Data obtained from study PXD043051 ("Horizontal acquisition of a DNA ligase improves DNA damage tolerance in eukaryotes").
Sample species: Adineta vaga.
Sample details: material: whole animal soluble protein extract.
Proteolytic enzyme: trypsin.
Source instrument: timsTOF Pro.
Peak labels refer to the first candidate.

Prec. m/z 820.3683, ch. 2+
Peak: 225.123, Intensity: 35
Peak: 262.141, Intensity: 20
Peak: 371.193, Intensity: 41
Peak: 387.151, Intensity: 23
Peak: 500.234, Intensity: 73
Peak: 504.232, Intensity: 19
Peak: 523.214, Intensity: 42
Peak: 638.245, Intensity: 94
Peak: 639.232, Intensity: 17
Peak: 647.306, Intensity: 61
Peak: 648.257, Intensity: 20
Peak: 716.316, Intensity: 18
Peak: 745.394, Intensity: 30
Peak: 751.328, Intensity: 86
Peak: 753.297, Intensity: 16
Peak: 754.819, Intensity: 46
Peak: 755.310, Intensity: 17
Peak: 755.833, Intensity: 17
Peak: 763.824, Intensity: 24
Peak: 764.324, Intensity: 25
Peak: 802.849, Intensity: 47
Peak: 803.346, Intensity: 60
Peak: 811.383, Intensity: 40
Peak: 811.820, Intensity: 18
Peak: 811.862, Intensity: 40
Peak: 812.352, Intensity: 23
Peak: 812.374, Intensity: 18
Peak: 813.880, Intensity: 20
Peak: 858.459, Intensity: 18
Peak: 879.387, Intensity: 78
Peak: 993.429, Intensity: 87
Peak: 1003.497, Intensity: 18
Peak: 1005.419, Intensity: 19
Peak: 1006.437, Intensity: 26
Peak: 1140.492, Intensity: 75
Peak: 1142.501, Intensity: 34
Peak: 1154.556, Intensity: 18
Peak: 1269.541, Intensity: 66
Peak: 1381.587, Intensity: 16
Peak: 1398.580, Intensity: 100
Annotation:
  225.123 b2-17
  262.141 y2
  371.193 b3
  387.151 internal QEE
  500.234 b4
  523.214 y4
  638.245 y5
  647.306 b5
  751.328 y6
  754.819 y12-18^2+
  755.310 y12-17^2+
  763.824 y12^2+
  764.324 y12^2+ iso1
  811.862 prec-17^2+
  879.387 y7
  993.429 y8
  1140.492 y9
  1269.541 y10
  1398.580 y11
Putative peptide: LQEEFNQLDC[Carbamidomethyl]TDK (prob. 99%)
PTMs: carbamidomethylation on C10
Elemental formula: C68H106N18O27S
Calculated mass: 1638.7196 Da
Error: +1.5 ppm
Share of listed intensity explained: 67%